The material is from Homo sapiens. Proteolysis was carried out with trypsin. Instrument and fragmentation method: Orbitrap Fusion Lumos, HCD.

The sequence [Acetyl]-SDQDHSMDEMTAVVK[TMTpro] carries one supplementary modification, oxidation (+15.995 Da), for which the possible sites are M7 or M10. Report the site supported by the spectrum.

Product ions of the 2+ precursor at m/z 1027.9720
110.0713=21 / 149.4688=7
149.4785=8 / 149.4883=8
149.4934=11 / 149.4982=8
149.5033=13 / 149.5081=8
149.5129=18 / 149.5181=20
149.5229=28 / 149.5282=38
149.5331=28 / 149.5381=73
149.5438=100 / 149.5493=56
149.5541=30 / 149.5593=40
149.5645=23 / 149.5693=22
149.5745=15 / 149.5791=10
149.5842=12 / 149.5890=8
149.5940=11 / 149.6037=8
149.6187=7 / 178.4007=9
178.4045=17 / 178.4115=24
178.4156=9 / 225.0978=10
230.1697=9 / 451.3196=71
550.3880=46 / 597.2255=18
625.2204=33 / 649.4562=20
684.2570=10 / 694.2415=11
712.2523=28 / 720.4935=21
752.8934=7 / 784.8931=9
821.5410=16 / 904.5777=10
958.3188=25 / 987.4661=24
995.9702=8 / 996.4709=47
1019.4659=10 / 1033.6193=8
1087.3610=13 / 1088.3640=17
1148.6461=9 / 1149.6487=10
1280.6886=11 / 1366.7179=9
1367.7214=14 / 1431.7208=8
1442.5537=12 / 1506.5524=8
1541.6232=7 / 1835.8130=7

A fit to b8 at 958.3188 and b9 at 1087.3610 is obtained with M10 and not with M7. M10 is the site: [Acetyl]-SDQDHSMDEM[Oxidation]TAVVK[TMTpro].

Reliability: 98%
Matched peaks: 451.3196 -> y1, 550.3880 -> y2, 625.2204 -> b5, 712.2523 -> b6, 958.3188 -> b8, 110.0713 -> imm(H), 720.4935 -> y4, 649.4562 -> y3, 597.2255 -> a5, 1088.3640 -> b9 iso1, 821.5410 -> y5, 1367.7214 -> y10-CH4SO iso1, 1087.3610 -> b9, 694.2415 -> b6-H2O, 904.5777 -> y6-CH4SO, 684.2570 -> a6, 1149.6487 -> y8-CH4SO iso1, 1148.6461 -> y8-CH4SO, 1366.7179 -> y10-CH4SO, 995.9702 -> precursor-CH4SO 2+, 1033.6193 -> y7-CH4SO